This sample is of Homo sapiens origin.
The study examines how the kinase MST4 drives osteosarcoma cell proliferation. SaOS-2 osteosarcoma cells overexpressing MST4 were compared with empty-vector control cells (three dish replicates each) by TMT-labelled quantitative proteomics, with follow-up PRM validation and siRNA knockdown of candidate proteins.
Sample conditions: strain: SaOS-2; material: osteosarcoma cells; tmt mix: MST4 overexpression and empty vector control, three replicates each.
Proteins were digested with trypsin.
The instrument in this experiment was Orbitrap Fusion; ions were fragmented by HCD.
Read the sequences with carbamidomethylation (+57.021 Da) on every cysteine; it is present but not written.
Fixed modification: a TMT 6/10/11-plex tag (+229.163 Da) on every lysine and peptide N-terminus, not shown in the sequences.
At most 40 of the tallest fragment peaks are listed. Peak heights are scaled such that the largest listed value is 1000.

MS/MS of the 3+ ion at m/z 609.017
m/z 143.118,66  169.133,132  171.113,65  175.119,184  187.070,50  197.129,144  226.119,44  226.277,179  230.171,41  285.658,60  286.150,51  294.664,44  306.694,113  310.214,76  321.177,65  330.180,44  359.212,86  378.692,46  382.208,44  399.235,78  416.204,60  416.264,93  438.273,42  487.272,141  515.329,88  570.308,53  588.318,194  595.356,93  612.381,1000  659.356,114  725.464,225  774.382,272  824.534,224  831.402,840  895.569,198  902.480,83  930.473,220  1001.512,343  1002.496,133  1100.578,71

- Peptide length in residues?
  15 residues long.

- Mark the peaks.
  175.119 y(1) +R
416.264 y(3) +LQ
515.329 y(4) +V
612.381 y(5) +P
306.694 y(5)++
725.464 y(6) +I
824.534 y(7) +V
895.569 y(8) +A
359.212 b(1) +E
487.272 b(2) +Q
588.318 b(3) +T
659.356 b(4) +A
774.382 b(5) +D
831.402 b(6) +G
930.473 b(7) +V
1001.512 b(8) +A
1100.578 b(9) +V
286.150 y(2)-NH3
399.235 y(3)-NH3
595.356 y(5)-NH3
570.308 b(3)-H2O
902.480 a(7)
143.118 internal VA-CO
169.133 internal PV-CO
171.113 internal VA
187.070 internal AD
197.129 internal PV
310.214 internal VIP
438.273 internal PVLQ
230.171 cleaved tag

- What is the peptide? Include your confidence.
  EQTADGVAVIPVLQR [almost certain]